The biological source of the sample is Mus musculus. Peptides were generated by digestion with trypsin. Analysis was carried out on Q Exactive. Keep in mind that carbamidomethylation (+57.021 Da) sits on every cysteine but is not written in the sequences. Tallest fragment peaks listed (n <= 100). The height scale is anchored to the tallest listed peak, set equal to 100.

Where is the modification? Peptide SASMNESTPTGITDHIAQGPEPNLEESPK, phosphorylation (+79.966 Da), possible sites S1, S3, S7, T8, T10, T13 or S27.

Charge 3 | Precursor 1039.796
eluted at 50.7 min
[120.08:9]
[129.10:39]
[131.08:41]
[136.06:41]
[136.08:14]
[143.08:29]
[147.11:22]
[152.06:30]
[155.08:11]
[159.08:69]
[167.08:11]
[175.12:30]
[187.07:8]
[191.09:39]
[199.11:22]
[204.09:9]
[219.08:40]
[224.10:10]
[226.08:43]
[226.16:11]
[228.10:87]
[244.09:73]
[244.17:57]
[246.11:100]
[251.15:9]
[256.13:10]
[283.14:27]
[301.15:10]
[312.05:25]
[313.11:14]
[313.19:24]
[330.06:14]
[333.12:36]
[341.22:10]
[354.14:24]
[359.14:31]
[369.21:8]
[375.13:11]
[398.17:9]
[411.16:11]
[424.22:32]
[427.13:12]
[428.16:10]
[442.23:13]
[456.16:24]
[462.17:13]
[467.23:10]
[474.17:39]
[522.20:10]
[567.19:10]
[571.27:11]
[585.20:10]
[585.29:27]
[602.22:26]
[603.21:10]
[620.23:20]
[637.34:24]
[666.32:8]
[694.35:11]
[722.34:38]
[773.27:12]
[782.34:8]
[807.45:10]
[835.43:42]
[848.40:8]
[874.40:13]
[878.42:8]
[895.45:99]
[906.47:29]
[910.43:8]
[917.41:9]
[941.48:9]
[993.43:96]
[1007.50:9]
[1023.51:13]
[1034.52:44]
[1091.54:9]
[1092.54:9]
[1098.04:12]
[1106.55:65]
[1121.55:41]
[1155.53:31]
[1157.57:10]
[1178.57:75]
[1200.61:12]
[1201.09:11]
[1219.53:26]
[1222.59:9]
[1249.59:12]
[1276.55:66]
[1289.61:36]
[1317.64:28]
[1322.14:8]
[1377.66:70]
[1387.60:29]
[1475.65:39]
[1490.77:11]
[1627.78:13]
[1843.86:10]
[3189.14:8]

A modification at S27 accounts for y8 at 993.43, y11 at 1276.55 and y13 at 1475.65, whereas one at T13 does not. A modification at S27 accounts for y8 at 993.43, y11 at 1276.55 and y13 at 1475.65, whereas one at T10 does not. Supporting ion data: y8 at 993.43, y11 at 1276.55 and y13 at 1475.65. Fit: S27, not T8. The modification is assigned to S27: SASMNESTPTGITDHIAQGPEPNLEES(ph)PK.

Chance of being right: 0.99
What each peak is: 129.10: y1-H2O | 131.08: a2 | 147.11: y1 | 155.08: int(GP) | 159.08: b2 | 191.09: int(SM-CO) | 199.11: int(TP) | 219.08: int(SM) | 226.08: int(NE-H2O) | 226.16: y2-H2O | 228.10: b3-H2O | 244.09: int(NE) | 244.17: y2 | 246.11: b3 | 251.15: int(HI) | 256.13: int(PTG) | 283.14: int(QGP) | 313.19: y3-H3PO4 | 333.12: int(SMN) | 354.14: int(TDH) | 359.14: b4-H2O | 369.21: int(PTGI) | 375.13: int(MNE) | 411.16: y3 | 442.23: y4-H3PO4 | 462.17: int(SMNE) | 467.23: int(ITDH) | 474.17: b5-NH3 | 522.20: y4-H2O | 571.27: y5-H3PO4 | 585.29: int(PTGITD) | 602.22: b6-H2O | 603.21: b6-NH3 | 620.23: b6 | 782.34: y6 | 848.40: b17-H2O 2+ | 895.45: y8-H3PO4 | 993.43: y8 | 1007.50: y19-H3PO4 2+ | 1106.55: y21-H3PO4 2+ | 1121.55: y10-H3PO4 | 1155.53: y21 2+ | 1178.57: y11-H3PO4 | 1219.53: y10 | 1249.59: y23 2+ | 1276.55: y11 | 1289.61: b25 2+ | 1322.14: y25-H3PO4 2+ | 1377.66: y13-H3PO4 | 1387.60: y12-NH3 | 1475.65: y13 | 1490.77: y14-H3PO4 | 1627.78: y15-H3PO4 | 1843.86: y17-H3PO4